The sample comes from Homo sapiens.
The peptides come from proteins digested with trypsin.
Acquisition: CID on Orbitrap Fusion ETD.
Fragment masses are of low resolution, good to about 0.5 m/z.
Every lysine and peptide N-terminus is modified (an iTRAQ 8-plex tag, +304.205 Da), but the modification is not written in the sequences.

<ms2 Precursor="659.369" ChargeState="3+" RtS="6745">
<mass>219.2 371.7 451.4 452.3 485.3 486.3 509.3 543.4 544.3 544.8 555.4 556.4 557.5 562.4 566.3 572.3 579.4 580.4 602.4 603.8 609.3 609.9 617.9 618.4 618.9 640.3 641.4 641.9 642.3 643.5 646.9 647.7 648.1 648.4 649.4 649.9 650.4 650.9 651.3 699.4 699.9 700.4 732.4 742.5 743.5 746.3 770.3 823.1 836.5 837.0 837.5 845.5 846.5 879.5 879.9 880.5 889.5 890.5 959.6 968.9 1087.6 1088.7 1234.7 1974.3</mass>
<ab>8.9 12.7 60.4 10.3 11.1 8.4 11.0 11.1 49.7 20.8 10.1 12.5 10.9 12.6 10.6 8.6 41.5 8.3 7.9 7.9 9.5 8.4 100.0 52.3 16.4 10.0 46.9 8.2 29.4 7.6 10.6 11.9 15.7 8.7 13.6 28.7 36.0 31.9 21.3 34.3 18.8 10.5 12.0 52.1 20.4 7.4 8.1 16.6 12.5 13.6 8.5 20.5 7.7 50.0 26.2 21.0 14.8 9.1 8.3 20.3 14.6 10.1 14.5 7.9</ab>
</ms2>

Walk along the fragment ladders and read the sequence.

The precursor m/z of 659.369 at charge 3+ translates to a neutral mass of 1975.085 Da.

y series from the C-terminal end, starting value H2O + H+ (19.018):
y1 451.4: +432.4 = K(+304.21)
y2 579.4: +128.0 = Q
y3 742.5: +163.1 = Y
y4 889.5: +147.0 = F
What is left from the last y ion to MH+: 1086.6 = a stretch that the mass alone does not identify

b ladder, starting at 1.007 for a proton, read from the N-terminus:
b(n) 732.4: +731.4 = a stretch that the mass alone does not identify
b(n) 845.5: +113.1 = L/I
b(n) 959.6: +114.1 = N
b(n) 1087.6: +128.0 = Q
b(n) 1234.7: +147.1 = F
Mass difference, last b ion to MH+ minus H2O: 723.4 = a stretch that the mass alone does not identify

Together the steps give {731.4}LNQFYQK, with each open stretch written as its mass. Any L could be I.

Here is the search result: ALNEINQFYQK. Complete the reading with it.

(itraq8)-ALNE weighs 731.412, for the gap of 731.4.
Its calculated mass is 1975.099 Da, and the precursor gives 1975.085.

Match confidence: high
Fragment assignments: 617.9 is b8++, 451.4 is y1, 742.5 is y3, 544.3 is b7++, 579.4 is y2, 699.4 is b9++, 845.5 is b5, 743.5 is y3 iso1, 889.5 is y4, 1087.6 is b7, 1234.7 is b8, 371.7 is y3++, 562.4 is y2-NH3, 732.4 is b4, 509.3 is y5++, 566.3 is y6++, 452.3 is y1 iso1, 1088.7 is b7 iso1, 890.5 is y4 iso1, 959.6 is b6, 580.4 is y2 iso1, 846.5 is b5 iso1